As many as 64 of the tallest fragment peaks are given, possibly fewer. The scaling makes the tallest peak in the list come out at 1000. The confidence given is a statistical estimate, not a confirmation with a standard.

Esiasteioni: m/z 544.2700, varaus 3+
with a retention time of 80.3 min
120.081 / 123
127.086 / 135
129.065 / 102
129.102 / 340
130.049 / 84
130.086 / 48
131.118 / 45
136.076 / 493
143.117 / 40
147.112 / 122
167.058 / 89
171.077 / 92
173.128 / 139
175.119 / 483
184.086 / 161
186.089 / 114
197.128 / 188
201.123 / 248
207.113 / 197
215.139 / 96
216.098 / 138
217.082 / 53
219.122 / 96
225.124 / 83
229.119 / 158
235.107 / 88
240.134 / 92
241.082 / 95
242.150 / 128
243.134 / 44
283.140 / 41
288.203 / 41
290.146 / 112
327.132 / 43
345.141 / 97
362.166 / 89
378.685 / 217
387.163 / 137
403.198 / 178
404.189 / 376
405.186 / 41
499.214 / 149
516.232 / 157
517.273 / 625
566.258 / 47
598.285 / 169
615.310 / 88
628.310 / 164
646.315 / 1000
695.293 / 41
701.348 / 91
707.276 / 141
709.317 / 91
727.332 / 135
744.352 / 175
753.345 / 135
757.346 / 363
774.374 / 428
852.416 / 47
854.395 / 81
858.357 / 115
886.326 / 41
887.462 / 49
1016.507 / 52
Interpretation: TNEK(carb)VELQELNDR (weak); (carb)-TNEKVELQELNDR (weak)
Too few site-determining ions to place the modification firmly.
Identified fragments, taking the likeliest candidate:
y1 +R: 175.119
y2 +D: 290.146
y3 +N: 404.189
y4 +L: 517.273
y5 +E: 646.315
y6 +Q: 774.374
y7 +L: 887.462
y8 +E: 1016.507
b2 +TN: 216.098
b3 +E: 345.141
b5 +K(carb)V: 615.310
b6 +E: 744.352
y3-NH3: 387.163
y5-H2O: 628.310
y6-NH3: 757.346
y6-H2O++: 378.685
b3-H2O: 327.132
b4-NH3: 499.214
b5-NH3: 598.285
b6-NH3: 727.332
int VE-CO: 201.123
int EL-CO: 215.139
int EL-H2O: 225.124
int VE: 229.119
int LQ: 242.150
int EL: 243.134

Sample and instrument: The sample material stems from Homo sapiens. Conditions of this sample: material: saphenous vein tissue; clinical group: varicose vein; extract: 4 M guanidine hydrochloride extract. enzyme=trypsin. How were the ions fragmented? By HCD.